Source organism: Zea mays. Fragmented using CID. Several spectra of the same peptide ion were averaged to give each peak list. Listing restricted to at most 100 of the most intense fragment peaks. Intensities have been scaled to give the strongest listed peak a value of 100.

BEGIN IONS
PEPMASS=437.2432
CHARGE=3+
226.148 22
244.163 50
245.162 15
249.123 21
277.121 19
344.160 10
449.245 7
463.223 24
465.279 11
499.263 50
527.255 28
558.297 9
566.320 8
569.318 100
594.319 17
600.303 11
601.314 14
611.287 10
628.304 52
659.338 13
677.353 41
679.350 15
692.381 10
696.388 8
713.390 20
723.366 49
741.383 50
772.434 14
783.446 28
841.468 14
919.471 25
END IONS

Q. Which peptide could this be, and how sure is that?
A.
* FELHTLPIDPK: very high

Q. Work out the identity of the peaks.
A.
244.16,y2
569.32,y5
783.45,y7
277.12,b2
527.26,b4
628.30,b5
741.38,b6
226.15,y2-H2O
723.37,b6-H2O
249.12,a2
499.26,a4
600.30,a5
713.39,a6
449.25,int. HTLP
465.28,int. LHTL
245.16,y2 iso1

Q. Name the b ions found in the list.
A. b2, b4, b5 and b6.

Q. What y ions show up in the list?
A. y2, y5 and y7.

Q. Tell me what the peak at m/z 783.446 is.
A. The peak at m/z 783.446 is y7: the last 7 residues (TLPIDPK), charge 1+.